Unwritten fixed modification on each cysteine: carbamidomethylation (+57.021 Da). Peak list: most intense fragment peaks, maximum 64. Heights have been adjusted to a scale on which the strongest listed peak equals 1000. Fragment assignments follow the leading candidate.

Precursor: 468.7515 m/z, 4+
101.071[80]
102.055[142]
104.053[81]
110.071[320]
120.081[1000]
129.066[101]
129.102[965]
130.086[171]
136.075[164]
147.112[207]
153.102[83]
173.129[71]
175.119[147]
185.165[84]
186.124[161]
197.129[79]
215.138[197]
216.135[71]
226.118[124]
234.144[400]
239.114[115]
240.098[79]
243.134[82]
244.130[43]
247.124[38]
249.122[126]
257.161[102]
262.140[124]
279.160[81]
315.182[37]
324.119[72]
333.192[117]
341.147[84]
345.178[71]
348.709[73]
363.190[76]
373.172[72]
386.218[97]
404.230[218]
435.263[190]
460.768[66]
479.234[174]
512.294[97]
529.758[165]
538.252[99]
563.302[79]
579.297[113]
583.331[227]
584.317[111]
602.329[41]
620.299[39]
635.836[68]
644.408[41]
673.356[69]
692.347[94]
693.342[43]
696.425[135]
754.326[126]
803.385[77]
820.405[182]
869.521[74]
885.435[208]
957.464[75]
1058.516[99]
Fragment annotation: 101.071 (a(2)); 102.055 (Imm-E); 110.071 (Imm-H); 120.081 (b(3)-H2O(2+)); 129.066 (b(2)); 129.102 (y(1)-H2O); 130.086 (y(1)-NH3); 147.112 (y(1)); 186.124 (internal-GK); 197.129 (internal-TL-H2O); 215.138 (internal-TL); 216.135 (y(2)-H2O); 234.144 (y(2)); 239.114 (internal-TH); 243.134 (internal-LE); 257.161 (b(3)); 333.192 (internal-GKF); 345.178 (y(3)-H2O); 363.190 (y(3)); 386.218 (b(4)-H2O); 404.230 (b(4)); 479.234 (y(8)(2+)); 529.758 (y(9)(2+)); 563.302 (y(5)); 579.297 (y(10)(2+)); 584.317 (b(6)-H2O); 602.329 (b(6)); 635.836 (y(11)(2+)); 692.347 (y(6)); 803.385 (y(7)-NH3); 820.405 (y(7)); 957.464 (y(8)); 1058.516 (y(9))
Suggested sequence: AGKFPTLVTHQESLESK, probability 0.99
Formula: C83H134N22O27
Theoretical neutral mass: 1870.9789 Da
Error: -1.1 ppm
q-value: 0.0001

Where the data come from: Cleaved with trypsin. Instrument for these spectra: Q Exactive.